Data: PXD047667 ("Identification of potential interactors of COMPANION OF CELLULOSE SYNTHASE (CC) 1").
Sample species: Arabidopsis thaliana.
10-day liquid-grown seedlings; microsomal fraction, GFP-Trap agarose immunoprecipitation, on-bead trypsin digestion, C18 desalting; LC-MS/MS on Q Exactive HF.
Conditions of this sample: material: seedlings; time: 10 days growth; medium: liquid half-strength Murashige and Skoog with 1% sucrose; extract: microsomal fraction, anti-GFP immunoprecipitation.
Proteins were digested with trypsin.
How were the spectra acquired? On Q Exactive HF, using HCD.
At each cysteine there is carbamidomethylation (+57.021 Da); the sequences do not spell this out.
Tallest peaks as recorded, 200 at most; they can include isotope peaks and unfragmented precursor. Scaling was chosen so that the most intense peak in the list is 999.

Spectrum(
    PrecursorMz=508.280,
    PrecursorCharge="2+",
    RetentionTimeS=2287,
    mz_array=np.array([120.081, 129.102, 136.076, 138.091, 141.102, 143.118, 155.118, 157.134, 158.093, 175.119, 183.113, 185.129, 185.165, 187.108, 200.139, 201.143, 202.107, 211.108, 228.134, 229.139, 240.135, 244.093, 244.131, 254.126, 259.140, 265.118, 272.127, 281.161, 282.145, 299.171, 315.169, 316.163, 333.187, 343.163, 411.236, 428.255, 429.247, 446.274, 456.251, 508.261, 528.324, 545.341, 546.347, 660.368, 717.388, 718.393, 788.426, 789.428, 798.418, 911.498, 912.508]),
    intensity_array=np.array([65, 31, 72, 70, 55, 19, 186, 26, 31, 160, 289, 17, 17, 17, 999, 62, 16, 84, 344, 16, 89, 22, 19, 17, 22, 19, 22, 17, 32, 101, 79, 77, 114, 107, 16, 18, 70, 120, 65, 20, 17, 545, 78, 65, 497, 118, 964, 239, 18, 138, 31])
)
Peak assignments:
| m/z | ion |
|---|---|
| 200.139 | a2 |
| 788.426 | y8 |
| 545.341 | y5 |
| 717.388 | y7 |
| 228.134 | b2 |
| 789.428 | y8 M+1 |
| 175.119 | y1 |
| 446.274 | y4 |
| 718.393 | y7 M+1 |
| 333.187 | y3 |
| 343.163 | internal-AGDV |
| 299.171 | b3 |
| 211.108 | b2-NH3 |
| 546.347 | y5 M+1 |
| 316.163 | y3-NH3 |
| 429.247 | y4-NH3 |
| 660.368 | y6 |
| 201.143 | a2 M+1 |
| 282.145 | b3-NH3 |
| 158.093 | y1-NH3 |
| 157.134 | internal-LA-CO |
| 244.093 | internal-AGD |
| 259.140 | y2-NH3 |
| 185.129 | internal-LA |
| 281.161 | b3-H2O |
| 229.139 | b2 M+1 |
Putative peptide: NLAGDVIGTR (0.99)
Formula: C42H74N14O15 | Calculated monoisotopic mass: 1014.5458 Da | Share of listed intensity explained: 78% | Bond coverage: 7 of 9 | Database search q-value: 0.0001